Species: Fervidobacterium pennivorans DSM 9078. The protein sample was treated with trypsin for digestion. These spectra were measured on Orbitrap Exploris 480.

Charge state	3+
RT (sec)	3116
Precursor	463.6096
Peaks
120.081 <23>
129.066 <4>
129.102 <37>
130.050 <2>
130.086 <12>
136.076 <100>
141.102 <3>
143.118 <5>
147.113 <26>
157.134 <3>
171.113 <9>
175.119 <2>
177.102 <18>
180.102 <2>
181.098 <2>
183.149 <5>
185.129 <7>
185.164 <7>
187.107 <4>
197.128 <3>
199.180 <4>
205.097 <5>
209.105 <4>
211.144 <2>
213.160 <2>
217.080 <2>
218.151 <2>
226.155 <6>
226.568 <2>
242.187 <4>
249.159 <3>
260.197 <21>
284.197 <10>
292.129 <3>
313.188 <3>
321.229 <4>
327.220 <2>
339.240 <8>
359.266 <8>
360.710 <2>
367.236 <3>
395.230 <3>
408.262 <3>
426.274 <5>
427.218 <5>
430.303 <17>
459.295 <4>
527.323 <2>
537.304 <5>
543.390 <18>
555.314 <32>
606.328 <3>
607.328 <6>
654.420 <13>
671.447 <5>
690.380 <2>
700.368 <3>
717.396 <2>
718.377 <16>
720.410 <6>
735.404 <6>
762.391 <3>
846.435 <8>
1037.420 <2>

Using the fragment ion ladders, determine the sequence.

With a charge of 3+, the precursor at m/z 463.6096 amounts to 1387.807 Da as a neutral molecule.

y series, read from the C-terminus, starting from water plus a proton (19.018):
y1 147.113: +128.095 = K
y2 260.197: +113.084 = L/I
y3 359.266: +99.069 = V
y4 430.303: +71.037 = A
y5 543.390: +113.087 = L/I
y6 671.447: +128.057 = Q
Last y ion to MH+: 717.37 = a gap (residues unknown)

From a start of one proton (1.007), the b ions read from the N-terminal end:
b2 226.155: +225.148 = a gap, perhaps K + P
b3 339.240: +113.085 = L/I
b4 426.274: +87.034 = S
b5 555.314: +129.040 = E
b6 718.377: +163.063 = Y
b7 846.435: +128.058 = Q

Putting the steps together: [gap 225.148]LSEYQLAVLK. This is not a full sequence. Read L as L or I.

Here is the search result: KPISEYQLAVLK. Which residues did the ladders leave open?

The gap of 225.148 is KP, calculated 225.148.
Calculated mass 1387.808 Da; observed 1387.807 Da.

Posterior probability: 0.99
Fragment matches: 136.076 imm(Y) | 129.102 y1-H2O | 555.314 b5 | 147.113 y1 | 260.197 y2 | 543.390 y5 | 430.303 y4 | 718.377 b6 | 654.420 y6-NH3 | 130.086 y1-NH3 | 284.197 int. LAV | 171.113 int. AV | 846.435 b7 | 359.266 y3 | 339.240 b3 | 185.129 int. LA | 185.164 int. VL-CO | 226.155 b2 | 537.304 b5-H2O | 671.447 y6 | 143.118 int. AV-CO | 183.149 int. PI-CO | 427.218 int. PISE | 426.274 b4 | 321.229 b3-H2O | 242.187 y2-H2O | 700.368 b6-H2O | 157.134 int. LA-CO | 313.188 int. QLA | 292.129 int. YQ | 408.262 b4-H2O | 690.380 a6 | 213.160 int. VL | 211.144 int. PI | 527.323 a5 | 217.080 int. SE